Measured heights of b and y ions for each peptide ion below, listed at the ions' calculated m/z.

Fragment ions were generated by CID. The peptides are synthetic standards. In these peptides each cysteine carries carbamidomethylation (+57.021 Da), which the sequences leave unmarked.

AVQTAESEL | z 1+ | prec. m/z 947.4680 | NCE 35
400.2191	2	b4
471.2562	9	b5
548.2562	2	y5
600.2988	22	b6
649.3039	9	y6
687.3308	23	b7
777.3625	8	y7
816.3734	100	b8

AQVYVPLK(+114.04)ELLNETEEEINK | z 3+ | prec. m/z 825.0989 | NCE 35
261.1557	5	y2
299.1714	13	b3
316.6661	1	y5++
374.2398	7	y3
462.2347	6	b4
496.2326	3	y8++
503.2824	7	y4
507.2926	2	b8++
553.2540	6	y9++
561.3031	27	b5
571.8138	2	b9++
609.7961	1	y10++
628.3559	4	b10++
632.3250	13	y5
658.3559	2	b6
666.3381	4	y11++
730.8594	5	y12++
761.3676	12	y6
771.4399	10	b7
806.4407	42	b13++
851.9283	2	y13++
856.9645	4	b14++
862.4153	19	y7
908.4703	3	y14++
921.4858	4	b15++
956.9968	100	y15++
986.0071	5	b16++
991.4578	5	y8
1006.5309	25	y16++
1013.5778	7	b8
1050.5284	17	b17++
1088.0626	75	y17++
1105.5007	18	y9
1107.0704	16	b18++
1137.5968	81	y18++
1142.6205	3	b9
1164.0919	6	b19++
1218.5848	12	y10
1255.7045	3	b10
1331.6689	1	y11
1368.7886	3	b11
1460.7115	2	y12

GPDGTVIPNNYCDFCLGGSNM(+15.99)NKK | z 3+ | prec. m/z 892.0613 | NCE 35
527.2460	2	b6
636.2972	2	y11++
640.3301	4	b7
773.8260	1	y13++
851.4040	3	y8
855.3577	2	y14++
969.4006	2	y16++
1017.9269	100	y17++
1074.4690	41	y18++
1124.5187	19	y10
1174.5270	3	y20++
1203.0377	4	y21++
1260.5513	3	y22++
1271.5872	1	y11

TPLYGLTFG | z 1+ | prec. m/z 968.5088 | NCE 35
312.1918	1	b3
475.2551	10	b4
532.2766	5	b5
645.3607	34	b6
657.3243	12	y6
746.4083	26	b7
770.4083	5	y7
867.4611	6	y8
893.4767	100	b8

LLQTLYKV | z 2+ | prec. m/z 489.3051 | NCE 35
227.1754	39	b2
246.1812	18	y2
261.6679	2	y4++
355.2340	20	b3
376.2211	21	y6++
409.2445	32	y3
430.7657	58	b7++
432.7631	5	y7++
456.2816	11	b4
522.3286	11	y4
569.3657	25	b5
623.3763	44	y5
732.4291	59	b6
751.4349	100	y6
860.5240	28	b7
864.5189	6	y7

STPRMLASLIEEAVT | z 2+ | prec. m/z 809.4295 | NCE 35
419.2137	1	y4
442.2408	1	b4
535.8050	3	b10++
548.2562	4	y5
573.2814	2	b5
600.3263	4	b11++
661.3403	4	y6
664.8476	18	b12++
666.8632	2	y12++
686.3654	14	b6
700.3661	100	b13++
715.3896	12	y13++
749.9003	63	b14++
757.4025	10	b7
765.9135	2	y14++
774.4244	2	y7
844.4346	3	b8
861.4564	2	y8
932.4935	2	y9
957.5186	9	b9
1045.5775	1	y10
1070.6027	20	b10
1199.6453	6	b11
1328.6879	5	b12
1399.7250	7	b13

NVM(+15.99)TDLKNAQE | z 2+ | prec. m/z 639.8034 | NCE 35
214.1186	10	b2
276.1190	10	y2
347.1561	2	y3
361.1540	12	b3
459.7300	10	y8++
461.1991	8	y4
462.2017	8	b4
466.7289	2	b8++
502.2475	15	b9++
533.2477	22	y9++
566.2768	100	b10++
577.2286	12	b5
582.7819	10	y10++
589.2940	25	y5
690.3127	22	b6
702.3781	15	y6
817.4050	12	y7
818.4077	10	b7
918.4527	30	y8
932.4506	8	b8
1003.4877	32	b9
1065.4882	30	y9
1131.5463	10	b10

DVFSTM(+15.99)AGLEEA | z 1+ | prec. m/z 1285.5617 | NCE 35
518.2457	3	y5
589.2828	4	y6
697.2861	5	b6
736.3182	10	y7
768.3232	16	b7
825.3447	10	b8
837.3658	8	y8
924.3979	11	y9
938.4288	55	b9
1067.4714	78	b10
1071.4663	22	y10
1170.5347	3	y11
1196.5140	100	b11